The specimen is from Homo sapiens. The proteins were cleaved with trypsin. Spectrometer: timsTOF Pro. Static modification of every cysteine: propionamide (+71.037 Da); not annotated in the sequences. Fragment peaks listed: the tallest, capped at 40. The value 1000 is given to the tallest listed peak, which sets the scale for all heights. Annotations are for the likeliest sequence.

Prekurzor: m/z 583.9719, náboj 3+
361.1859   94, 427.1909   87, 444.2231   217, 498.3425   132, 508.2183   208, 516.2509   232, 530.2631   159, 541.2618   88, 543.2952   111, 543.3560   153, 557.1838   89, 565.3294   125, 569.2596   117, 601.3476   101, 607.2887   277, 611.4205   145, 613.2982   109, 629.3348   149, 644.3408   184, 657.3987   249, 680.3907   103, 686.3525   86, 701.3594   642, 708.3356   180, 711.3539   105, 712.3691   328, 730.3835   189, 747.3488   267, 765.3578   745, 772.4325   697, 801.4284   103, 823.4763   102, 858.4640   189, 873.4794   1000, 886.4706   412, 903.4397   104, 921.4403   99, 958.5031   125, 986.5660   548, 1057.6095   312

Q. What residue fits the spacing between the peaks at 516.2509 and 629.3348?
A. The spacing comes out at 113.0839. That corresponds to leucine or isoleucine (L/I), residue mass 113.0841.

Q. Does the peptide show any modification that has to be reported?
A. Yes. Modification list: oxidation on M4 and oxidation on M14.

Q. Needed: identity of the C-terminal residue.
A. Arginine (R).

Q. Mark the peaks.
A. y7 = 765.3578; y7-CH4SO = 701.3594; b9 = 886.4706; b7-H2O = 712.3691; y5 = 607.2887; y7-H2O = 747.3488; b5 = 516.2509; y4-CH4SO = 444.2231; y4 = 508.2183; b7 = 730.3835; y13-H2O²⁺ = 644.3408; y6 = 708.3356; int PTM[+15.9949]AL = 530.2631; b6 = 629.3348; y9-H2O = 903.4397; y9 = 921.4403; y3 = 361.1859

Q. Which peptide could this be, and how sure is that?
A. VPTM[+15.9949]ALTVGVGTVM[+15.9949]DAR (almost certain, 99%)